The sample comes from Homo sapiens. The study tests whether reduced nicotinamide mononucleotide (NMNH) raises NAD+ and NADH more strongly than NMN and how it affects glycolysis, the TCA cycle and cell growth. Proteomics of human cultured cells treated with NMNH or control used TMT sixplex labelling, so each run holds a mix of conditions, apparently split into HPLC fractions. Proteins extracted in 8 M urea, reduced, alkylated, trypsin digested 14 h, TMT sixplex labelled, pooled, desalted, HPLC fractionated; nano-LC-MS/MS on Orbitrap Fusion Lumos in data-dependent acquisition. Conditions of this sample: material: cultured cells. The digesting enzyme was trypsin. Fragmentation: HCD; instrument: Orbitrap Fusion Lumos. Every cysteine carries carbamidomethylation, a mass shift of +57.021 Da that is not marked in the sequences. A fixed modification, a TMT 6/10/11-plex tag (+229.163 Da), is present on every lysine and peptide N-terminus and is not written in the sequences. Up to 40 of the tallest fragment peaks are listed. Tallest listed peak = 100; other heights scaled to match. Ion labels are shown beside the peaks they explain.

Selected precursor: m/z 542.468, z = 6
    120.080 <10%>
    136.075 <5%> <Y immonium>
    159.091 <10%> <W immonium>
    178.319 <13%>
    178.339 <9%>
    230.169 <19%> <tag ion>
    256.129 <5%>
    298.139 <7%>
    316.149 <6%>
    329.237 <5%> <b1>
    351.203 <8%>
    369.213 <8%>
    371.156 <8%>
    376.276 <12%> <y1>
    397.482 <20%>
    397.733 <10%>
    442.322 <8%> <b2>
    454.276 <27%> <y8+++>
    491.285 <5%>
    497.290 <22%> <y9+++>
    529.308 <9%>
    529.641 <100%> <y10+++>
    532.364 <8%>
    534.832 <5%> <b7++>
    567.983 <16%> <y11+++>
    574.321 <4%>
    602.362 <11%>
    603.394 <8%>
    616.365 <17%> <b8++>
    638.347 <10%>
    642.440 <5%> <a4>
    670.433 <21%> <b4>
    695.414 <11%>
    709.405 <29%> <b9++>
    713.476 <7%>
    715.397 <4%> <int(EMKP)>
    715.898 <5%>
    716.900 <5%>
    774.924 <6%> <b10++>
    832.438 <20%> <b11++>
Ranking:
#1 VLIDIREYWMDPEGEMKPGRK, probability 99%
Chemical formula: C138[13C]12H240N33[15N]3O39S2 | Calculated mass: 3248.7658 Da | Bonds covered: 11 of 20 | Precursor neutral mass: 3248.764 Da